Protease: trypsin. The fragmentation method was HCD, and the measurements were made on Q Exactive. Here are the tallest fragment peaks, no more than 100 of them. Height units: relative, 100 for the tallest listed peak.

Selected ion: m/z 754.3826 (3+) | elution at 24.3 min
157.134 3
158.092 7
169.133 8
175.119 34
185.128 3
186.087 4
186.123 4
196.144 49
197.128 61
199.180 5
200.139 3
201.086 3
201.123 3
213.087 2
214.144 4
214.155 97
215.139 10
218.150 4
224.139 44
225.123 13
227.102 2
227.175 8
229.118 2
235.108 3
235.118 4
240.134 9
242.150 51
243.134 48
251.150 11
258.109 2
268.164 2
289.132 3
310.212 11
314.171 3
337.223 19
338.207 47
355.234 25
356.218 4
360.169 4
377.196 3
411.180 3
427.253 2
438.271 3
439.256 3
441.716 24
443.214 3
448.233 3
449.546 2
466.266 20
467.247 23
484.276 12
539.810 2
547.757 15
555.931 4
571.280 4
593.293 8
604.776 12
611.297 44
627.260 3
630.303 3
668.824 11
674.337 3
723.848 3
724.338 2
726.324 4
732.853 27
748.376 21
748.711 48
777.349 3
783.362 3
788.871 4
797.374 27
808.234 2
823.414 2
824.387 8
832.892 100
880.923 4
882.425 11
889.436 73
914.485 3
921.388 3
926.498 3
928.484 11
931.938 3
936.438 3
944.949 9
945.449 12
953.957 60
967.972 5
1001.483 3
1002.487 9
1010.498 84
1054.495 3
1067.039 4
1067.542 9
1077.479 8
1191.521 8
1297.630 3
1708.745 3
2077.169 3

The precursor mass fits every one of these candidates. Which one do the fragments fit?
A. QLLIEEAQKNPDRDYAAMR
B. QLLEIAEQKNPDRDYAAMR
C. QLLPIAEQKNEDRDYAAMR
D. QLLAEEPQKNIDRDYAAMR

Final answer: B, QLLEIAEQKNPDRDYAAMR. Matched ions (b and y): 17 for A, 20 for B, 12 for C and 12 for D.

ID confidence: 99%
Annotation: {"832.89": "y14 2+", "214.16": "a2", "1010.50": "y17 2+", "889.44": "y15 2+", "953.96": "y16 2+", "242.15": "b2", "243.13": "internal LE", "748.71": "prec-NH3 3+", "338.21": "b3-NH3", "224.14": "b2-H2O", "611.30": "y5", "175.12": "y1", "732.85": "y12 2+", "797.37": "y13 2+", "355.23": "b3", "441.72": "y7 2+", "467.25": "b4-NH3", "748.38": "prec-H2O 3+", "466.27": "b4-H2O", "337.22": "b3-H2O", "547.76": "y9 2+", "225.12": "b2-NH3", "945.45": "y16-NH3 2+", "604.78": "y10 2+", "484.28": "b4", "668.82": "y11 2+", "882.43": "y7", "215.14": "internal LE-CO", "944.95": "y16-H2O 2+", "1067.54": "y18 2+ isotope", "824.39": "y14-NH3 2+", "1191.52": "y10-NH3", "227.18": "internal LL", "1077.48": "y9-NH3", "158.09": "y1-NH3", "199.18": "internal LL-CO", "356.22": "internal LLE", "880.92": "y15-NH3 2+", "726.32": "y6", "1067.04": "y18 2+", "360.17": "y3-NH3", "235.11": "internal YA", "289.13": "y2-NH3", "314.17": "internal EIA", "723.85": "y12-H2O 2+", "185.13": "internal IA", "377.20": "y3", "201.09": "internal AE", "448.23": "y4", "157.13": "internal IA-CO", "443.21": "internal EIAE", "724.34": "y12-NH3 2+", "213.09": "internal PD", "258.11": "internal EQ", "427.25": "internal LEIA"}